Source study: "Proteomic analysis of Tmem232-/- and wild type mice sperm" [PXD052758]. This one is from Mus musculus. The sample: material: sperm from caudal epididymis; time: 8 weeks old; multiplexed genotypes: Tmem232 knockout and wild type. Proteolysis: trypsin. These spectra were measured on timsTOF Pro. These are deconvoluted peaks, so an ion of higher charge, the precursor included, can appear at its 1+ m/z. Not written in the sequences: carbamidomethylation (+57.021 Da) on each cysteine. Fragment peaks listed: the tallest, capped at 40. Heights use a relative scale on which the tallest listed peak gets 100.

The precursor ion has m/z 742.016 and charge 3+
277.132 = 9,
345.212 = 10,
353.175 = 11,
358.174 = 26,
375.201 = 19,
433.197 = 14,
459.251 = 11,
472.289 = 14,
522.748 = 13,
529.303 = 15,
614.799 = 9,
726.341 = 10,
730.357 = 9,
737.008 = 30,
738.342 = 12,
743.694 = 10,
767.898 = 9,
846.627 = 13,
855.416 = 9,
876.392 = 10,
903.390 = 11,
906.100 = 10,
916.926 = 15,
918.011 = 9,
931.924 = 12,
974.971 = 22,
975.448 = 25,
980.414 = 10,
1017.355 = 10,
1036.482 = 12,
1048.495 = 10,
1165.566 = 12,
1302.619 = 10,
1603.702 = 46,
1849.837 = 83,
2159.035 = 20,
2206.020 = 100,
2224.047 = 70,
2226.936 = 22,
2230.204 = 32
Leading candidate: QFVVFEGN(+0.98)HYFYSPYPTK
Match confidence: 0.85
Modifications: deamidation on N8; Monoisotopic mass: 2223.0313 Da; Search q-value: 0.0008; Protein match: Dolichyl-diphosphooligosaccharide--protein glycosyltransferase subunit 1 (Rpn1, Q91YQ5); Organism: Mus musculus
Peaks accounted for:
m/z 345.21: y3
m/z 358.17: b3-NH3
m/z 375.20: b3
m/z 855.42: y7
m/z 916.93: y15-NH3 2+
m/z 931.92: b15-NH3 2+
m/z 974.97: y16 2+
m/z 980.41: b16-NH3 2+
m/z 1048.50: y17 2+
m/z 1165.57: y9
m/z 1302.62: y10
m/z 1603.70: y13
m/z 1849.84: y15